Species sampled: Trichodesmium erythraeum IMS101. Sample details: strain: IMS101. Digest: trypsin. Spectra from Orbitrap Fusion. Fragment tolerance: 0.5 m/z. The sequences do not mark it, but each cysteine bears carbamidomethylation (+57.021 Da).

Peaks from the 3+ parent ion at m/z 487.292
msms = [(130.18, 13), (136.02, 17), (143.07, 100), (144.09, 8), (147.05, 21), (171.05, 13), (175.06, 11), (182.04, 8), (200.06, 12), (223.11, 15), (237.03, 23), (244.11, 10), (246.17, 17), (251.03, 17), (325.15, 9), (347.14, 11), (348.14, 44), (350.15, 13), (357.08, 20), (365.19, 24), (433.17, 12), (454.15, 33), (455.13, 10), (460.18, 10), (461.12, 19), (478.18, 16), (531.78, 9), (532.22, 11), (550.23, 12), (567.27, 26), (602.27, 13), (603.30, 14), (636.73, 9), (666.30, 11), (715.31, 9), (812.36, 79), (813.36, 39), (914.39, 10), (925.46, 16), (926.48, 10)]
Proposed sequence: GLQVHLPLNEIVK (high)
Monoisotopic mass: 1458.8558 Da | Matched intensity: 48% | Bond coverage: 8 of 12 | Protein: LamG-like jellyroll fold domain-containing protein (Tery_2255, Q112U0) | Neutral mass: 1458.854 Da | Stretches of unproven order: G1-L2, Q3-V4, N9-I11
Assignments: 143.07: a2+, 147.05: y1+, 171.05: b2+, 246.17: y2+, 325.15: b6++, 454.15: y8-H2O++, 532.22: y9++, 602.27: y5+, 715.31: y6+, 812.36: y7+, 813.36: y7+ isotope, 925.46: y8+, 926.48: y8+ isotope